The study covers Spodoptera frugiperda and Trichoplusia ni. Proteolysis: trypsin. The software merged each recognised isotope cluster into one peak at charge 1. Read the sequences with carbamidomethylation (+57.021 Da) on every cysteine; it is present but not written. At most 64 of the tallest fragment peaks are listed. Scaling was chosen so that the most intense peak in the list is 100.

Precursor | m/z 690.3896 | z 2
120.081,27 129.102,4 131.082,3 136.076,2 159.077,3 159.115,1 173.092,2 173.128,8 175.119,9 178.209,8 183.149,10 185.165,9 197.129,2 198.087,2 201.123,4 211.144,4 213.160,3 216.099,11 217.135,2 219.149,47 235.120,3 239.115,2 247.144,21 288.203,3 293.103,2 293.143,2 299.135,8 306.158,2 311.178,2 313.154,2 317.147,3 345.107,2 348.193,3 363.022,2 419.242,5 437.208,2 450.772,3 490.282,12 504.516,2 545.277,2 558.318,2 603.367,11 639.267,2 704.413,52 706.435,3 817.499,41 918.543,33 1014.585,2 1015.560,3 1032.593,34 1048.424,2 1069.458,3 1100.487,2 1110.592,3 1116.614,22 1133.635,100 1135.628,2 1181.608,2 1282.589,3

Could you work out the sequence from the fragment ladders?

The neutral mass calculated from the precursor m/z 690.3896 and charge 2+ is 1378.765 Da.

y series, C-terminal end first, starting from the mass of water plus a proton (19.018):
y1 175.119: +156.101 = R
y2 288.203: +113.084 = L/I
y3 419.242: +131.039 = M
y4 490.282: +71.040 = A
y5 603.367: +113.085 = L/I
y6 704.413: +101.046 = T
y7 817.499: +113.086 = L/I
y8 918.543: +101.044 = T
y9 1032.593: +114.050 = N
y10 1133.635: +101.042 = T
Last y -> MH+ (whole peptide): 246.14 = a gap that may be F + V (this step gives no order)

Beginning at a proton (1.007), read the b ions from the N-terminus:
b2 247.144: +246.137 = a gap that may be F + V (this step gives no order)
b3 348.193: +101.049 = T

Partial sequence: <246.137>TNTLTLAMLR. Each L may be isoleucine.

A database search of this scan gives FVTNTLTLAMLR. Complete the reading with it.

FV accounts for the 246.137 gap (calc. 246.137).
Calculated mass 1378.764 Da; observed 1378.765 Da.

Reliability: 99%
Interpreted peaks:
imm. F	120.081
int. VT-CO	173.128
y1+	175.119
int. TN-H2O	198.087
int. VT	201.123
int. TN	216.099
a2+	219.149
b2+	247.144
y2+	288.203
int. TNT-H2O	299.135
int. TNT	317.147
b3+	348.193
y3+	419.242
y8-H2O++	450.772
y4+	490.282
b5-H2O+	545.277
y10-H2O++	558.318
y5+	603.367
y6+	704.413
y7+	817.499
y8+	918.543
y9-H2O+	1014.585
y9-NH3+	1015.560
y9+	1032.593
y10-NH3+	1116.614
y10+	1133.635